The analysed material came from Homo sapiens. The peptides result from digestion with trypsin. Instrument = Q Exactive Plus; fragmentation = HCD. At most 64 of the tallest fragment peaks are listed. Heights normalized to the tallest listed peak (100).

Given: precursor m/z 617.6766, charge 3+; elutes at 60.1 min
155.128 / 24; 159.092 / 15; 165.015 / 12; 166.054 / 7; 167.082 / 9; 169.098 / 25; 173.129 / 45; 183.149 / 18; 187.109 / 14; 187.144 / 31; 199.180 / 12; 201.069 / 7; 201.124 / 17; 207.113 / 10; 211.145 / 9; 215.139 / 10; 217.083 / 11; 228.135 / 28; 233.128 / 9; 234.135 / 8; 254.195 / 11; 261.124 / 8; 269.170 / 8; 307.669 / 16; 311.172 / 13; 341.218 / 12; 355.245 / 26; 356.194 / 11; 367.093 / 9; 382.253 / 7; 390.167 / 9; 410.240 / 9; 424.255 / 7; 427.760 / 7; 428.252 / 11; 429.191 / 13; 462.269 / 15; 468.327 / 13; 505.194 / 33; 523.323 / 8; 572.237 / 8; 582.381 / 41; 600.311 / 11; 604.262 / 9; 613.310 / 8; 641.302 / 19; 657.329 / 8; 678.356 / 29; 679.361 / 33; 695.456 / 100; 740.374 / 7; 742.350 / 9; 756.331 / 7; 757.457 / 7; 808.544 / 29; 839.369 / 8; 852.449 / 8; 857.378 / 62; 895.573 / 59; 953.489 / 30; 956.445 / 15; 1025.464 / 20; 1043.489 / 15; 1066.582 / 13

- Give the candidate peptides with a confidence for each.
  1) TDK(+8.01)PYEDVSIINITVK(+8.01), probability 0.99

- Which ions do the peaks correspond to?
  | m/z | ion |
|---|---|
| 695.46 | y6 |
| 857.38 | b7 |
| 895.57 | y8 |
| 173.13 | internal-SI-CO |
| 582.38 | y5 |
| 505.19 | internal-PYED |
| 187.14 | internal-IT-CO |
| 808.54 | y7 |
| 228.14 | internal-IN |
| 355.25 | y3 |
| 169.10 | internal-VS-H2O |
| 155.13 | y1 |
| 1025.46 | b9-H2O |
| 201.12 | internal-SI |
| 956.45 | b8 |
| 1043.49 | b9 |
| 187.11 | internal-VS |
| 468.33 | y4 |
| 429.19 | b7^2 |
| 341.22 | internal-IIN |
| 217.08 | b2 |
| 428.25 | internal-SIIN |
| 254.20 | y2 |
| 215.14 | internal-IT |
| 390.17 | internal-PYE |
| 742.35 | b6 |
| 233.13 | internal-PY-CO |
| 604.26 | internal-PYEDV |
| 613.31 | b5 |
| 839.37 | b7-H2O |
| 261.12 | internal-PY |
| 740.37 | b13-NH3^2 |

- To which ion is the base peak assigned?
  The ion at m/z 695.456 is y6, corresponding to the last 6 residues (INITVK), charge 1+.

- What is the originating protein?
  Peptidylprolyl isomerase domain and WD repeat-containing protein 1 (PPWD1, Q96BP3), residues 631 to 646.

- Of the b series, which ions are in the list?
  b2, b5, b6, b7, b8 and b9.

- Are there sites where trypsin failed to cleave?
  Count: 0.